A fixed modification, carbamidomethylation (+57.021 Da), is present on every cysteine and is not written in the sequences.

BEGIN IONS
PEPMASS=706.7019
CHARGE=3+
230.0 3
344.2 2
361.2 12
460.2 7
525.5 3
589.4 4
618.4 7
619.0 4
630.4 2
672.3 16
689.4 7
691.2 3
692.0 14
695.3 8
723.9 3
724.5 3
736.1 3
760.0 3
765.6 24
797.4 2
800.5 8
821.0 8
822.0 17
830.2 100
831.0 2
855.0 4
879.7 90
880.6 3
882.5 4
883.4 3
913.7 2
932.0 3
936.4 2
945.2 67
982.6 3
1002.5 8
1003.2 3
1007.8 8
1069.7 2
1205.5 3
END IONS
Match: NDMVEFFGEK[Label:13C(6)15N(2)]LQGFLVTK[Label:13C(6)15N(2)], probability 99%
Modified residues: a heavy SILAC label on K10 and a heavy SILAC label on K18
Formula: C85[13C]12H148N18[15N]4O28S
Intensity explained: 82%
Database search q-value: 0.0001
From protein: 5-methyltetrahydropteroyltriglutamate--homocysteine methyltransferase (metE, A6QE38)
Position in protein: 477-494
Observed mass: 2117.084 Da
Residues the ladder does not order: G8-E9, G13-L15
Marked peaks:
672.3: y6+
800.5: y7+
913.7: y8+
525.5: y9++
618.4: y11++
692.0: y12++
765.6: y13++
830.2: y14++
879.7: y15++
945.2: y16++
1002.5: y17++
230.0: b2+
361.2: b3+
460.2: b4+
589.4: b5+
1069.7: b9+
1205.5: b10+
723.9: b12++
882.5: b15++
932.0: b16++
982.6: b17++
344.2: b3-NH3+

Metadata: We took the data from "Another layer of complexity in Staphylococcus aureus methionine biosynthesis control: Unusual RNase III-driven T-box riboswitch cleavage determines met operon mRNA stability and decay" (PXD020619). Sampled organism(s): Staphylococcus aureus subsp. aureus str. Newman. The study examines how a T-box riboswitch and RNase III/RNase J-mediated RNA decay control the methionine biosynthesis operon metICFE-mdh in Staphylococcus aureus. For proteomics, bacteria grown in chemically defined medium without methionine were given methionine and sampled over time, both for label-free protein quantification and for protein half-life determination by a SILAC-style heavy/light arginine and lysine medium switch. Recorded for this sample: strain: Newman; material: cells; medium: chemically defined medium without methionine; treatment: methionine addition after methionine deprivation; dose: 10 mM methionine. The peptides result from digestion with trypsin. Expect fragment mass errors of up to 0.5 m/z.